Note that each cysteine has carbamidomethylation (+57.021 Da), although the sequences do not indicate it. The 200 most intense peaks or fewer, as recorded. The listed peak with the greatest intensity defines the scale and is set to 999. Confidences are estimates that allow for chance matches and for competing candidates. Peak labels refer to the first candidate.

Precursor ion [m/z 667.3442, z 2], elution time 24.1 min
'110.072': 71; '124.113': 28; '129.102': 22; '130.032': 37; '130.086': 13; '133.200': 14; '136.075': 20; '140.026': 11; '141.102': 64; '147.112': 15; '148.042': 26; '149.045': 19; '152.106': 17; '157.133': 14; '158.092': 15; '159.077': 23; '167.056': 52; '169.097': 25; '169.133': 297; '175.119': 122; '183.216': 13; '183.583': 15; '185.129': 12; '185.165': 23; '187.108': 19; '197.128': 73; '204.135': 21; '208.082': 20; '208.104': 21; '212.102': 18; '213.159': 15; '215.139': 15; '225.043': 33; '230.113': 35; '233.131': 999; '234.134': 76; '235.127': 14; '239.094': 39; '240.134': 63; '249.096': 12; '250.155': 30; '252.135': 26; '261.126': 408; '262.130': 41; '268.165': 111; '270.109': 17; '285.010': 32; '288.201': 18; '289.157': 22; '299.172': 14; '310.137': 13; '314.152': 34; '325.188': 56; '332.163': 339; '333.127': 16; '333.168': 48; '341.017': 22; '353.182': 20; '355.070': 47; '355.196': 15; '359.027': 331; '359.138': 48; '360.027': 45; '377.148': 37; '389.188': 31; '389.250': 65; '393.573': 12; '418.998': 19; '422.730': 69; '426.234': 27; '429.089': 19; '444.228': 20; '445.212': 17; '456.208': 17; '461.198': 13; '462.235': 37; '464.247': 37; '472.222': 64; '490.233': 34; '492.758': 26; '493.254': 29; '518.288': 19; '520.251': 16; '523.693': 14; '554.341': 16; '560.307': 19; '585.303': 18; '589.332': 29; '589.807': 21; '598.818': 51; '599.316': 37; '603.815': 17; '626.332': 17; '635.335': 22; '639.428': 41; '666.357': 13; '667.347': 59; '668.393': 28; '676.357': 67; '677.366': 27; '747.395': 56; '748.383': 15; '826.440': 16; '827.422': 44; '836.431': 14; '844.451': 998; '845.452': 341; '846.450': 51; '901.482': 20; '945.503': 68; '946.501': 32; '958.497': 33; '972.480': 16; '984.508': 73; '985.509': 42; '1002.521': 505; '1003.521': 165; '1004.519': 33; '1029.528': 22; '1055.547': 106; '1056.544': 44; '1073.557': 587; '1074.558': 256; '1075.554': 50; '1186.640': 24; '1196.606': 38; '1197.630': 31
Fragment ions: 175.119 [y1] | 288.201 [y2] | 389.250 [y3] | 518.288 [y4] | 589.332 [y5] | 676.357 [y6] | 747.395 [y7] | 844.451 [y8] | 422.730 [y8++] | 945.503 [y9] | 1002.521 [y10] | 1073.557 [y11] | 1186.640 [y12] | 261.126 [b2] | 332.163 [b3] | 389.188 [b4] | 490.233 [b5] | 158.092 [y1-NH3] | 826.440 [y8-H2O] | 827.422 [y8-NH3] | 464.247 [y9-H2O++] | 984.508 [y10-H2O] | 492.758 [y10-H2O++] | 493.254 [y10-NH3++] | 1055.547 [y11-H2O] | 197.128 [b2-CH4SO] | 268.165 [b3-CH4SO] | 314.152 [b3-H2O] | 325.188 [b4-CH4SO] | 426.234 [b5-CH4SO] | 472.222 [b5-H2O] | 233.131 [a2] | 462.235 [a5] | 667.347 [precursor++] | 141.102 [internal PA-CO] | 157.133 [internal IA-CO] | 159.077 [internal GT] | 169.097 [internal PA] | 185.129 [internal IA] | 212.102 [internal AGT-H2O] | 215.139 [internal TL] | 230.113 [internal AGT] | 456.208 [internal PASAE] | 234.134 [a2 13C] | 262.130 [b2 13C] | 333.168 [b3 13C] | 677.366 [y6 13C] | 845.452 [y8 13C] | 846.450 [y8 13C2] | 946.501 [y9 13C] | 985.509 [y10-H2O 13C] | 1003.521 [y10 13C] | 1004.519 [y10 13C2] | 1056.544 [y11-H2O 13C] | 1074.558 [y11 13C] | 1075.554 [y11 13C2]
Suggested sequence: M(ox)IAGTPASAETLR
Assignment confidence: almost certain, 99%
Formula: C55H96N16O20S | Calculated mass: 1332.6708 Da | Error: +2.3 ppm | Explained intensity: 74% | Cleavages seen: 12 of 12 | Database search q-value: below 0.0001 | Stretches of unproven order: none

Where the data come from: Cleavage enzyme: trypsin. The spectra come from Q Exactive, and fragmentation was by HCD.